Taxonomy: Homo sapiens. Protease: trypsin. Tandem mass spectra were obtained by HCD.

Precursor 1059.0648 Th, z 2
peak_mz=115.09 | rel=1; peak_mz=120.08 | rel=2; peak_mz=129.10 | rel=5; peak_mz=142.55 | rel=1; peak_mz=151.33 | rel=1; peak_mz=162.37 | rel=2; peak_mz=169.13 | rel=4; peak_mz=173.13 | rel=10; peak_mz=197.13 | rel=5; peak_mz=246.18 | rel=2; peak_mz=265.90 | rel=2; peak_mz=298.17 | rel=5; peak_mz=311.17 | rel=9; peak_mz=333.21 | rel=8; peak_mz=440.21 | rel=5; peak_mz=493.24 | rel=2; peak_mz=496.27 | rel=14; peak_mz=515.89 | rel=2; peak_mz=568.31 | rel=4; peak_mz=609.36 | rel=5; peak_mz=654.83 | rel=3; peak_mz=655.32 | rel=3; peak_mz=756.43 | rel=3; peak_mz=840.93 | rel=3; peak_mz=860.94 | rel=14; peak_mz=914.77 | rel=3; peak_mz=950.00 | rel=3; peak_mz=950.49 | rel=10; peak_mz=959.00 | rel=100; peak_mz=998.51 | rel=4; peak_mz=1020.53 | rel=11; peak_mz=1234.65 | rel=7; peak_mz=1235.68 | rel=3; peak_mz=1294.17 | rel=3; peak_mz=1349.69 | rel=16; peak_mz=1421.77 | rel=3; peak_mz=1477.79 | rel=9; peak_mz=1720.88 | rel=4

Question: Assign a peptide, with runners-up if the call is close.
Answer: SIPVNEKDTLTYFIYSVK
Estimated confidence: confident, 99%
Alternative assignments: -

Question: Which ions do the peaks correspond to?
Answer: immonium F = 120.08, y1-H2O = 129.10, internal PV-CO = 169.13, a2 = 173.13, internal PV = 197.13, y2 = 246.18, b3 = 298.17, internal PVN = 311.17, y3 = 333.21, internal PVNE = 440.21, y4 = 496.27, internal PVNEK = 568.31, y5 = 609.36, y6 = 756.43, y14^2+ = 860.94, y16-H2O^2+ = 950.00, y16-NH3^2+ = 950.49, y16^2+ = 959.00, y8 = 1020.53, y10 = 1234.65, y11 = 1349.69, y12 = 1477.79, y14 = 1720.88

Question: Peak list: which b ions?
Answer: b3.